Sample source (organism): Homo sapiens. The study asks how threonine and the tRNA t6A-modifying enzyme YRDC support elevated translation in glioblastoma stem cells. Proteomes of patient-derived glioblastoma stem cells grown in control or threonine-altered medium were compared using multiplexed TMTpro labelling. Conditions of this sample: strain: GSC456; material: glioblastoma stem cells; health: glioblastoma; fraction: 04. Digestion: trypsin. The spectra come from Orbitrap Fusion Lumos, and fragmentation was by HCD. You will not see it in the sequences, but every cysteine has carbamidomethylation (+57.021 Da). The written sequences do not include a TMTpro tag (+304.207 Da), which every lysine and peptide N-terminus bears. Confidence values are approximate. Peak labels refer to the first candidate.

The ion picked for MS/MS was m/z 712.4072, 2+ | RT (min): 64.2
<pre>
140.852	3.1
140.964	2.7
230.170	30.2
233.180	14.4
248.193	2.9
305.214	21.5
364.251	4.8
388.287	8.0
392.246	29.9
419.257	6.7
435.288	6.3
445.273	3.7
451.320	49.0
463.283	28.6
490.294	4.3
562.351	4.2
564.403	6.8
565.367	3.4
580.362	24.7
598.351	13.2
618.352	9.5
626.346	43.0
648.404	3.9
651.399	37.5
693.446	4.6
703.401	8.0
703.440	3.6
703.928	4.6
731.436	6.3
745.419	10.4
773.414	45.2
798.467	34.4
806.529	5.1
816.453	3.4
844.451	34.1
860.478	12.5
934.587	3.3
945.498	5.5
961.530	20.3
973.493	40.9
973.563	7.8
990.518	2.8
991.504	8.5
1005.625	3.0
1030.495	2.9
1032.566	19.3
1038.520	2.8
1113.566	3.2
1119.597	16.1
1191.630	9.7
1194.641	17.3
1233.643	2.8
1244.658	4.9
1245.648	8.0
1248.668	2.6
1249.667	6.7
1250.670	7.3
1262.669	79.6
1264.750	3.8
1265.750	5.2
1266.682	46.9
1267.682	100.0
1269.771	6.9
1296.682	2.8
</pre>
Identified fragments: 451.320 (y1 +K); 580.362 (y2 +E); 651.399 (y3 +A); 798.467 (y4 +F); 961.530 (y5 +Y); 1032.566 (y6 +A); 392.246 (b1 +S); 463.283 (b2 +A); 626.346 (b3 +Y); 773.414 (b4 +F); 844.451 (b5 +A); 973.493 (b6 +E); 562.351 (y2-H2O); 445.273 (b2-H2O); 364.251 (a1); 435.288 (a2); 598.351 (a3); 745.419 (a4); 816.453 (a5); 945.498 (a6); 703.401 (precursor-H2O++); 305.214 (intact tag)
Suggested sequence: SAYFAEK
Assignment confidence: 99%
Close rivals: -
PTMs: only the fixed ones | Molecular formula: C54[13C]14H104N10[15N]4O18 | Error: -0.4 ppm | Bond coverage: 6 of 6 | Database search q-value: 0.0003 | Residues whose order the peaks leave open: none